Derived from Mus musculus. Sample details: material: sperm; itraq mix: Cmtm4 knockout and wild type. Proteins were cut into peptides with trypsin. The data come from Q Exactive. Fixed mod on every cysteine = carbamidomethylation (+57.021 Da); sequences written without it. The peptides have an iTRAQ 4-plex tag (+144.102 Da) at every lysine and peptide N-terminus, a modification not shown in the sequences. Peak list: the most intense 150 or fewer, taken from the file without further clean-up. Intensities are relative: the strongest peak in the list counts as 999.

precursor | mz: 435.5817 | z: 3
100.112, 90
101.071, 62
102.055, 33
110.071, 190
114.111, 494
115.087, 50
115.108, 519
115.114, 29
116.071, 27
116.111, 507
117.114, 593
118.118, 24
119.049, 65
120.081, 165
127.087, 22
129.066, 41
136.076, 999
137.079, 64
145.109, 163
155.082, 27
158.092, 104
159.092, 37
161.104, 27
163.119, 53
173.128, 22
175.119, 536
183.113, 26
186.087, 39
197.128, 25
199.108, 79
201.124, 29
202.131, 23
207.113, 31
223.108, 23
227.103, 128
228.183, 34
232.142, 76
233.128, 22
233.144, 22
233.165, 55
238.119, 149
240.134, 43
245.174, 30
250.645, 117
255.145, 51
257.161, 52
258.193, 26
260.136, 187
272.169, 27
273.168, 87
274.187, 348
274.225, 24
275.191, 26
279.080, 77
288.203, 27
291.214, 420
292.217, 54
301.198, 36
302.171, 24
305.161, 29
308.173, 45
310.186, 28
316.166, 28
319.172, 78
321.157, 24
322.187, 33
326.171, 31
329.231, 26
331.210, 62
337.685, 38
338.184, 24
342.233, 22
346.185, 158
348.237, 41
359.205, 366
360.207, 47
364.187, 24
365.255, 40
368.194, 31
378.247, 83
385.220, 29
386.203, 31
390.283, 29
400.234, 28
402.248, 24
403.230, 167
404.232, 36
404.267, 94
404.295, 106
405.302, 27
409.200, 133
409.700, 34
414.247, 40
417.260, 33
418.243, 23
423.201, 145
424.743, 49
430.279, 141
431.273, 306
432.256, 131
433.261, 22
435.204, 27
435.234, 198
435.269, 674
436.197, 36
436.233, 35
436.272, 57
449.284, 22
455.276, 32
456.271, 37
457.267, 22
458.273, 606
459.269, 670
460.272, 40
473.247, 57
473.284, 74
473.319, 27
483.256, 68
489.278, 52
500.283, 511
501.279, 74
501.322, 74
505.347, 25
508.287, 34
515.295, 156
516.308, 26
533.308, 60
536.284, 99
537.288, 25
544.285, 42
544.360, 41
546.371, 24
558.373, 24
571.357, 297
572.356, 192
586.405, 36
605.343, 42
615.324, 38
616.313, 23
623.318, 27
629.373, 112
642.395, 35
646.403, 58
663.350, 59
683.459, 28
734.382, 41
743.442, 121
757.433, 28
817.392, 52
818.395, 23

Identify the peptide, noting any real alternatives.
1) DVVLAYPEVR	high

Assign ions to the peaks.
136.076: imm(Y)
458.273: b3
117.114: reporter
175.119: y1
115.108: reporter
500.283: y4
116.111: reporter
114.111: reporter
359.205: b2
274.187: y2
571.357: b4
572.356: b4+i
260.136: b1
403.230: y3
145.109: cleaved tag
430.279: a3
227.103: internal-PE
250.645: y4^2
158.092: y1-NH3
199.108: internal-PE-CO
232.142: a1
483.256: y4-NH3
137.079: imm(Y)+i
331.210: a2
663.350: y5
257.161: y2-NH3
360.207: b2+i
734.382: y6
404.232: y3+i
642.395: b5
102.055: imm(E)
386.203: y3-NH3
326.171: internal-PEV
115.114: reporter
385.220: y3-H2O
275.191: y2+i
118.118: reporter+i
233.144: a1+i